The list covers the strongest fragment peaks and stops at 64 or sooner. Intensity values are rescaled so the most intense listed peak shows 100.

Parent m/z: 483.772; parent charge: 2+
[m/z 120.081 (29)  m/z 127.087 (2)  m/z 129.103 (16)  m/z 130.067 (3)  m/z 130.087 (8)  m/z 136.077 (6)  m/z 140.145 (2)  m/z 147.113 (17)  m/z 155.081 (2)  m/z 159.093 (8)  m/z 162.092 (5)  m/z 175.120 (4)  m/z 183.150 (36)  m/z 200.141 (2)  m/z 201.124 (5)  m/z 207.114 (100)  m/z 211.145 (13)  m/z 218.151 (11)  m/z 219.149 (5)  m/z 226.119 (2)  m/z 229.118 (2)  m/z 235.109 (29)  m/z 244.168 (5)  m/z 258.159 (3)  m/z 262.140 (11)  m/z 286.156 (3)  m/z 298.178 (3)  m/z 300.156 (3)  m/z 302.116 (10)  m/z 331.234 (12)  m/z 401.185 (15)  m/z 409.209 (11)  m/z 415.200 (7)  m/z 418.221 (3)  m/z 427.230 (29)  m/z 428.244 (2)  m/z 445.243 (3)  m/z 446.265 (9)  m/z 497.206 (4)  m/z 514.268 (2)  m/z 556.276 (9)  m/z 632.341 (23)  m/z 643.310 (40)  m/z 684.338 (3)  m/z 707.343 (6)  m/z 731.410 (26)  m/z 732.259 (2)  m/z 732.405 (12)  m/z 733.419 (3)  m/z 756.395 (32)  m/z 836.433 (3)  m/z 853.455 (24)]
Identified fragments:
147.113  y1 +K
262.140  y2 +D
409.209  y3 +F
556.276  y4 +F
643.310  y5 +S
756.395  y6 +L
853.455  y7 +P
427.230  y7++
211.145  b2 +IP
129.103  y1-H2O
130.087  y1-NH3
418.221  y7-H2O++
183.150  a2
201.124  LS internal
298.178  PLS internal
445.243  PLSF internal
497.206  SFFD internal
707.343  PLSFFD internal
120.081  immonium F
Match: IPLSFFDK, 99%
Modified residues: none
Elemental formula: C48H71N9O12
Intensity explained: 47%
Protein match: MIOREX complex component 12 (MRX12, P47084)
Measured neutral mass: 965.529 Da
Another precursor seems to contribute: SFVWDLAK (2+, m/z 483.26): y2 218.151, b2 235.109, y3 331.234, y4 446.265, y5 632.341, y6 731.410

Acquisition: Derived from Saccharomyces cerevisiae. Recorded for this sample: material: mitochondria; genotype: wild type; method: Orbitrap Exploris 480, DDA positive mode. Digestion was done with trypsin. MS2 fragmentation method: HCD.